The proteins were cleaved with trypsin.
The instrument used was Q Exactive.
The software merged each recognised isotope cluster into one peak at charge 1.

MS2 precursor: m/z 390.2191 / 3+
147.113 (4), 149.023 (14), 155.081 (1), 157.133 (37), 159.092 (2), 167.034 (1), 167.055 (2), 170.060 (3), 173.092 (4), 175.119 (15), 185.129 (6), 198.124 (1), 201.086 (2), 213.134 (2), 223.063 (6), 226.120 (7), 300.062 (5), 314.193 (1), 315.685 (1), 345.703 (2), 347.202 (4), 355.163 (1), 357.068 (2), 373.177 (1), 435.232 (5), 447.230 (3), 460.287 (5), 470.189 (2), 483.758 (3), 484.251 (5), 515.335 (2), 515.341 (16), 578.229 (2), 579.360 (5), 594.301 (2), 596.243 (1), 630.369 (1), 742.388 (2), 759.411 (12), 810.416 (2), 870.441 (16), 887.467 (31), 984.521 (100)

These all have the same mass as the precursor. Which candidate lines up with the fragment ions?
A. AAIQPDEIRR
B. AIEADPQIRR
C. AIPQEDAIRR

AIPQEDAIRR, candidate C.

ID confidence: firm
Fragment matches:
mz,ion
984.521,y8
157.133,a2
887.467,y7
515.341,y4
870.441,y7-NH3
175.119,y1
759.411,y6
226.120,internal PQ
185.129,b2
435.232,y7-H2O 2+
484.251,y8-NH3 2+
483.758,y8-H2O 2+
470.189,internal PQED
742.388,y6-NH3
355.163,internal PQE
314.193,y2-NH3
315.685,y5 2+
630.369,y5
198.124,internal PQ-CO